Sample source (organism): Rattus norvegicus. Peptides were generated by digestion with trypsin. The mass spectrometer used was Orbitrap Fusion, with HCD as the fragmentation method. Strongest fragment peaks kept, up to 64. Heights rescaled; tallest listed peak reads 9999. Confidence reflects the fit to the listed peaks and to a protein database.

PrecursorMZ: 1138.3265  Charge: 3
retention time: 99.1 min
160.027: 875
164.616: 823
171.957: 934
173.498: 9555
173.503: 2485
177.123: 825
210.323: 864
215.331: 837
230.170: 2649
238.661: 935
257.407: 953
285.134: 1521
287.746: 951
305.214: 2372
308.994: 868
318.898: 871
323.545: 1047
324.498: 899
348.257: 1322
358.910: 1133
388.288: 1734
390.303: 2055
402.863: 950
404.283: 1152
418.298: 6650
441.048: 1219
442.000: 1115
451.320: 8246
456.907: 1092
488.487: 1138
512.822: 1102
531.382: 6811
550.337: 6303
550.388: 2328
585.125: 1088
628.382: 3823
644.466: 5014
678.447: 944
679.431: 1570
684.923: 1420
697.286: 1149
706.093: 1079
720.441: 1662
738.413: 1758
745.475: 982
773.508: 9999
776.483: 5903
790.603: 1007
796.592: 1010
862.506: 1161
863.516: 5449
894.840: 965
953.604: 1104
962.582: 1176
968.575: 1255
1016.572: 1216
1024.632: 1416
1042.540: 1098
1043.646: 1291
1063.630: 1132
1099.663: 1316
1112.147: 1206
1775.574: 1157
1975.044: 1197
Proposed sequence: (tmtpro)-LLIEPTAGVGLAAVLSQHFQTVSPEVK(tmtpro)
Estimated confidence: confident, 99%
Lower-ranked matches: none found
Elemental formula: C144[13C]14H260N34[15N]4O44 | Theoretical neutral mass: 3411.9627 Da | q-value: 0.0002 | Species: Rattus norvegicus | Stretches of unproven order: P5-G8, V9-Q17, H18-Q20
Marked peaks: b4 at 773.508, y1 at 451.320, b2 at 531.382, b1 at 418.298, y4 at 776.483, y5 at 863.516, b3 at 644.466, tag ion at 305.214, y2 at 550.388, a1 at 390.303, y10^2 at 738.413, y3 at 679.431, internal HF at 285.134, b7-H2O at 1024.632, b8 at 1099.663, y6 at 962.582, y7 at 1063.630, b6-H2O at 953.604